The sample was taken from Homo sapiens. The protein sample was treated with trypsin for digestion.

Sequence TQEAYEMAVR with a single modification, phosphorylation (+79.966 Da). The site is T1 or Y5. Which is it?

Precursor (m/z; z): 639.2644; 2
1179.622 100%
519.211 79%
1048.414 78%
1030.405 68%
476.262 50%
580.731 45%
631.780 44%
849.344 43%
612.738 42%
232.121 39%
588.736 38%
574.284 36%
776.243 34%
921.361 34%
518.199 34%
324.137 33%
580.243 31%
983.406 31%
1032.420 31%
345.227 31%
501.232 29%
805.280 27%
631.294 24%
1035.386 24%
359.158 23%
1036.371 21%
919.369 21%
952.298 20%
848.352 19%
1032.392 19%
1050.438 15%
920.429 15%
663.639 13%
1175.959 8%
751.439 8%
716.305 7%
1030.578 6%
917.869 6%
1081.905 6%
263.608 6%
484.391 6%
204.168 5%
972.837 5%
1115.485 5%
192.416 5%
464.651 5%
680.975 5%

So it is Y5: TQEAY(+79.97)EMAVR. Agreement with b3+ at 359.158, y9++ at 588.736 and y8+ at 1048.414 is found for Y5 but not for T1.

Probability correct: 99%
Matched peaks: 345.23 is y3+ | 359.16 is b3+ | 476.26 is y4+ | 588.74 is y9++ | 848.35 is y6+ | 919.37 is y7+ | 1030.41 is y8-H2O+ | 1048.41 is y8+